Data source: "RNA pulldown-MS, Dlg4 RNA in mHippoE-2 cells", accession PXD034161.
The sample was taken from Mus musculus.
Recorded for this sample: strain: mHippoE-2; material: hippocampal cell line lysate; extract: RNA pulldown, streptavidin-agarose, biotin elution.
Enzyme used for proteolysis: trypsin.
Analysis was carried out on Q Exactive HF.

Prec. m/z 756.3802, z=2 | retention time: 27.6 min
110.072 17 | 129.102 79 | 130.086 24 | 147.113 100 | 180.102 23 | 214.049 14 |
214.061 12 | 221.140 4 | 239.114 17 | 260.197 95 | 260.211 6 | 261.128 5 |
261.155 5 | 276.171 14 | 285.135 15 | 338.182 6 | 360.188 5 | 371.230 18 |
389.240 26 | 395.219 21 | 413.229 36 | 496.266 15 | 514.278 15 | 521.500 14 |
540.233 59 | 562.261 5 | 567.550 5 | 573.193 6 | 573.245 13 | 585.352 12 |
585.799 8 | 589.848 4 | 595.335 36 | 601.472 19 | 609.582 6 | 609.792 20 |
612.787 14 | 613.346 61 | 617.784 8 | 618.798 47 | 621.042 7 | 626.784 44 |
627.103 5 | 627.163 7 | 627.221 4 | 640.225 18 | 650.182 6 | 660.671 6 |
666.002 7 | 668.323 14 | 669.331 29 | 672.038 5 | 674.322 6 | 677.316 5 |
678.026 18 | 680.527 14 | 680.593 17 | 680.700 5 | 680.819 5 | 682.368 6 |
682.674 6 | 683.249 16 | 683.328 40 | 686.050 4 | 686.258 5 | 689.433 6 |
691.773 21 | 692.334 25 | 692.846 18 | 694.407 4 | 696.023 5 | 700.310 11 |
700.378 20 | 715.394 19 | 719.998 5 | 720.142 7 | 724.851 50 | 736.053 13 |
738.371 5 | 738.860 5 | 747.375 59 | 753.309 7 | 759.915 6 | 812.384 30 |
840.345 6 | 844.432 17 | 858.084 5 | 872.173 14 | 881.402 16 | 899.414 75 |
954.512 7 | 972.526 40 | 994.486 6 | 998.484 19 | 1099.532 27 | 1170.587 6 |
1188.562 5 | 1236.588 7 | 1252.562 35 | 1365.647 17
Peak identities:
147.113: y1
260.197: y2
389.240: y3
540.233: y4
668.323: y5
812.384: y7
899.414: y8
998.484: y9
1099.532: y10
1236.588: y11
618.798: y11++
692.334: y12++
276.171: b2
413.229: b3
514.278: b4
613.346: b5
700.378: b6
844.432: b8
972.526: b9
562.261: b10++
1252.562: b11
626.784: b11++
1365.647: b12
683.328: b12++
129.102: y1-H2O
130.086: y1-NH3
371.230: y3-H2O
881.402: y8-H2O
609.792: y11-H2O++
395.219: b3-H2O
496.266: b4-H2O
595.335: b5-H2O
682.368: b6-H2O
954.512: b9-H2O
617.784: b11-H2O++
674.322: b12-H2O++
585.352: a5
747.375: p-H2O++
239.114: HT internal
285.135: FH internal
338.182: HTV internal
360.188: SGSK internal
110.072: imm. H
Top candidate: KFHTVSGSKC[+47.9847]EIK
Confidence: 90%
Mods: trioxidation on C10
Calculated mass: 1510.7450 Da
Error: +0.6 ppm
Explained intensity: 69%
Bond coverage: 11 of 12
Protein: Heterogeneous nuclear ribonucleoprotein A/B (Hnrnpab, Q99020)
Stretches of unproven order: G7-S8